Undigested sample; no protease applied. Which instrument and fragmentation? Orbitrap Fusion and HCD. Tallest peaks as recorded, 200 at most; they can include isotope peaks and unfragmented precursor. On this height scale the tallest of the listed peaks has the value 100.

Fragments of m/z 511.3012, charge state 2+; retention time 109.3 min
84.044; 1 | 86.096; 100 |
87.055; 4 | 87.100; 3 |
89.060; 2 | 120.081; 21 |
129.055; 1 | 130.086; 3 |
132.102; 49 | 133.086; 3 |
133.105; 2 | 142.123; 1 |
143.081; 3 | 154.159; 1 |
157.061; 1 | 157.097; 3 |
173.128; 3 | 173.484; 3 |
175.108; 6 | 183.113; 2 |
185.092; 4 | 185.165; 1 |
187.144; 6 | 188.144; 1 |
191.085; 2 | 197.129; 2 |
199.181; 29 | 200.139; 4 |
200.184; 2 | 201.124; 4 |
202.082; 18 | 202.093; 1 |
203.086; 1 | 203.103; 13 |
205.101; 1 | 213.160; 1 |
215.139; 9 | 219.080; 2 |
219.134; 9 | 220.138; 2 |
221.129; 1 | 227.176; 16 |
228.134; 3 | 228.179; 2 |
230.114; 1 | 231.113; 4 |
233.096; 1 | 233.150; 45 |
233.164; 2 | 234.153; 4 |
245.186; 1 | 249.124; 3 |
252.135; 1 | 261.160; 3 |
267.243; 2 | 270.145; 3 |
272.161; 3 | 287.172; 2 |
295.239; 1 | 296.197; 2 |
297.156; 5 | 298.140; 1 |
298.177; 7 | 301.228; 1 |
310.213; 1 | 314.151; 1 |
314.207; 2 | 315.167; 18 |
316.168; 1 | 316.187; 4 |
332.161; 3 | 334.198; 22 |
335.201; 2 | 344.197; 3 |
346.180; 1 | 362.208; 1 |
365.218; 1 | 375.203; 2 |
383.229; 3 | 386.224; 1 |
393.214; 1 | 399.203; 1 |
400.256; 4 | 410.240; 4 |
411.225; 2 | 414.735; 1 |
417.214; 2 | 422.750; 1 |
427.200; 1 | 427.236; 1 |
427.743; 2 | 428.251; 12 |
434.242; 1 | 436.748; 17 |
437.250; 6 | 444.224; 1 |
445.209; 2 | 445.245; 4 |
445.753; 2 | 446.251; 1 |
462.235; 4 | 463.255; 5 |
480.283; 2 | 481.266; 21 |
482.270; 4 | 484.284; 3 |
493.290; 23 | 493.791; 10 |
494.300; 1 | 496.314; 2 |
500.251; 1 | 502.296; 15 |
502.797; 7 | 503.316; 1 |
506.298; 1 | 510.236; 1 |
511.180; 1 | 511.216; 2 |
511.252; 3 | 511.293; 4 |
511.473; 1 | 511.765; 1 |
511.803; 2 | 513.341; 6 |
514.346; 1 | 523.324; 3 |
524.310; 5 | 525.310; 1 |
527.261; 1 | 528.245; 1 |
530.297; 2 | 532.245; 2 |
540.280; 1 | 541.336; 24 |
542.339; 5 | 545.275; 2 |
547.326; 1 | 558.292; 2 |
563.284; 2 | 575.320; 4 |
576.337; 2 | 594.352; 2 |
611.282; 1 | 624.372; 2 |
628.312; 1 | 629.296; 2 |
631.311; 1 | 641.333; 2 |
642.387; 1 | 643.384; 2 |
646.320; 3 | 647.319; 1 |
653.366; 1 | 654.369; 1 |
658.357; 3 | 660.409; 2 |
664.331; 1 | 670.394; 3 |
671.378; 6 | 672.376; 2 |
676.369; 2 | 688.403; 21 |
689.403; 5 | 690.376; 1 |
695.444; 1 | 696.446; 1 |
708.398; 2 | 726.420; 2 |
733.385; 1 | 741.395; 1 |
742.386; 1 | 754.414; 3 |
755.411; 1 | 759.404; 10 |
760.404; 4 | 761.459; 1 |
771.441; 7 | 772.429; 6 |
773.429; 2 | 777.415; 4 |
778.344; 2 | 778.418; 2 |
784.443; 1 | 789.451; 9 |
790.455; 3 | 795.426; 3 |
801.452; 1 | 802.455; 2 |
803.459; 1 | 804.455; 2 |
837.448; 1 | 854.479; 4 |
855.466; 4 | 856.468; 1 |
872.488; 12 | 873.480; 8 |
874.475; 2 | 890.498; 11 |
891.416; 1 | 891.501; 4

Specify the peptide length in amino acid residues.
It contains 9 residues.

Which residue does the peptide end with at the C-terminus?
That is leucine or isoleucine (L/I).

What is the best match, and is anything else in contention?
LLSNLFTTL (0.99)

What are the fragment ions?
86.096	Imm-L/I
87.055	Imm-N
87.100	Imm-L/I iso1
120.081	Imm-F
132.102	y1
133.105	y1 iso1
173.128	LS-CO internal
175.108	TT-CO internal
183.113	LS-H2O internal
185.092	TT-H2O internal
199.181	a2
200.139	NL-CO internal
200.184	a2 iso1
201.124	LS internal
202.082	SN internal
203.086	SN internal iso1
203.103	TT internal
215.139	y2-H2O
221.129	FT-CO internal
227.176	b2
228.134	NL internal
228.179	b2 iso1
231.113	FT-H2O internal
233.150	y2
233.164	LF-CO internal
234.153	y2 iso1
249.124	FT internal
261.160	LF internal
296.197	b3-H2O
297.156	LSN-H2O internal
314.207	b3
315.167	LSN internal
316.168	LSN internal iso1
316.187	y3-H2O
334.198	y3
335.201	y3 iso1
344.197	LFT-H2O internal
362.208	LFT internal
375.203	NLF internal
400.256	a4
410.240	b4-H2O
411.225	b4-NH3
428.251	b4
462.235	SNLF internal
463.255	y4-H2O
481.266	y4
482.270	y4 iso1
502.296	precursor-H2O++
502.797	precursor-H2O++ iso1
513.341	a5
514.346	a5 iso1
523.324	b5-H2O
524.310	b5-NH3
525.310	b5-NH3 iso1
541.336	b5
542.339	b5 iso1
576.337	y5-H2O
594.352	y5
660.409	a6
670.394	b6-H2O
671.378	b6-NH3
672.376	b6-NH3 iso1
688.403	b6
689.403	b6 iso1
690.376	y6-H2O
708.398	y6
761.459	a7
771.441	b7-H2O
772.429	b7-NH3
773.429	b7-NH3 iso1
777.415	y7-H2O
778.418	y7-H2O iso1
789.451	b7
790.455	b7 iso1
795.426	y7
872.488	b8-H2O
873.480	b8-NH3
890.498	b8
891.501	b8 iso1
Apparently also in the isolation window: SMVDVVM[Oxidation]LL (2+), giving b2 219.080, y2 245.186, b5 532.245, b6 631.311, b7 778.344, y7 804.455